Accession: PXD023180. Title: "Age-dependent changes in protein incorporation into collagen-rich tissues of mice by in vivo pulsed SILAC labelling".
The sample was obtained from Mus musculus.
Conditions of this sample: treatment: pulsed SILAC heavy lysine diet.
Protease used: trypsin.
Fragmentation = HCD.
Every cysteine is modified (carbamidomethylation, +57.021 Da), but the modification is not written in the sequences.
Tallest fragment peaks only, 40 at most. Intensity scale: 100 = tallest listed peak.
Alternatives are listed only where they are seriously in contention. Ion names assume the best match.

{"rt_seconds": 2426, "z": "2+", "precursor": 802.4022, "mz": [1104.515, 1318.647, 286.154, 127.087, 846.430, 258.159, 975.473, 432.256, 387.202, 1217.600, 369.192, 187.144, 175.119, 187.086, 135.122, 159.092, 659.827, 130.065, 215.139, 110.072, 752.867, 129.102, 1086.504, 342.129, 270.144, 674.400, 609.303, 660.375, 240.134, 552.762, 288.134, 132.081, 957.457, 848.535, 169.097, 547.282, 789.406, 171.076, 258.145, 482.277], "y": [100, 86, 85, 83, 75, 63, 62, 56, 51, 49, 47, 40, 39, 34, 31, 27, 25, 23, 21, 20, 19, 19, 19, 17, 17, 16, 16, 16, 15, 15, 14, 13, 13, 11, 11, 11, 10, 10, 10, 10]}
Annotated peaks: 175.119 [y1]; 432.256 [y3]; 547.282 [y4]; 789.406 [y6]; 846.430 [y7]; 975.473 [y8]; 1104.515 [y9]; 552.762 [y9^2]; 1217.600 [y10]; 609.303 [y10^2]; 1318.647 [y11]; 659.827 [y11^2]; 752.867 [y12^2]; 286.154 [b2]; 387.202 [b3]; 957.457 [y8-18]; 1086.504 [y9-18]; 369.192 [b3-18]; 482.277 [b4-18]; 258.159 [a2]; 187.144 [internal TI-28]; 215.139 [internal TI]; 240.134 [internal KE-18]; 258.145 [internal KE]; 288.134 [internal WT]; 159.092 [immonium W]
Sequence: VWTIEEGELDKER, probability 0.99
Modified residues: none; Elemental formula: C70H110N18O25; Monoisotopic mass: 1602.7890 Da; Matched intensity: 75%; Backbone bonds with an ion: 10 of 12; Protein match: Titin (Ttn, A2ASS6); Location: 16926-16938; Order not shown by the fragments: E8-L9, K11-E12